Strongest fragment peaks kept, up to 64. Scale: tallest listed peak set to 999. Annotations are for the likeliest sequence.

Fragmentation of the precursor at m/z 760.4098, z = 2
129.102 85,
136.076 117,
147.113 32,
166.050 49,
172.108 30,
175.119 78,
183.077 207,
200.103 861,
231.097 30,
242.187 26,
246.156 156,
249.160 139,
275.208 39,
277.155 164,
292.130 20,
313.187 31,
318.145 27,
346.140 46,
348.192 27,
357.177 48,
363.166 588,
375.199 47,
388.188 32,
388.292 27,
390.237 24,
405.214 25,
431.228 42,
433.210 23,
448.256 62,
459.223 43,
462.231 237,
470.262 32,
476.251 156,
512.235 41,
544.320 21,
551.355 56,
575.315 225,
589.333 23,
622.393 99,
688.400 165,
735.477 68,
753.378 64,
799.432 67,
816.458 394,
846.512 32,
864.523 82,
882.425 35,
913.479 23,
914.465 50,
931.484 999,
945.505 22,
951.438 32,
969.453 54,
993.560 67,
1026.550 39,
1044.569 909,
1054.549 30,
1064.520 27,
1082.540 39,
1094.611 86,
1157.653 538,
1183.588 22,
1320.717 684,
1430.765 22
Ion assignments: imm Y = 136.076 | a2 = 172.108 | y1 = 175.119 | b2-NH3 = 183.077 | b2 = 200.103 | y2 = 246.156 | internal YL-CO = 249.160 | internal YL = 277.155 | internal QY = 292.130 | b3-NH3 = 346.140 | internal IDQ = 357.177 | b3 = 363.166 | y3 = 375.199 | internal YLI = 390.237 | internal QYL = 405.214 | a4 = 448.256 | b4-NH3 = 459.223 | y4 = 462.231 | internal LIDQ = 470.262 | b4 = 476.251 | y5 = 575.315 | b5 = 589.333 | y6 = 688.400 | y7-NH3 = 799.432 | y7 = 816.458 | y8-H2O = 913.479 | y8-NH3 = 914.465 | y8 = 931.484 | b8 = 945.505 | y9-H2O = 1026.550 | y9 = 1044.569 | y10 = 1157.653 | y11 = 1320.717 | y12-H2O = 1430.765
Rank 1: AQYLIDQLLSEAR
Est. probability: 0.99
Modified residues: none
Bond coverage: 11 of 12
Neutral mass: 1518.805 Da

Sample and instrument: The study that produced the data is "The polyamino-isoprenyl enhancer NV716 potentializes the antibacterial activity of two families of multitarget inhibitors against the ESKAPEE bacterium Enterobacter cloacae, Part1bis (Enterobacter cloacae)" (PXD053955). Sample organism: Enterobacter cloacae. Sample details: strain: ATCC 23355; material: cell lysate; extract: streptavidin enrichment of click-labelled proteins. Peptides were generated by digestion with trypsin. Instrument of acquisition: Q Exactive Plus. Multiply charged fragments may be listed at their singly charged m/z, since the data were charge-deconvoluted.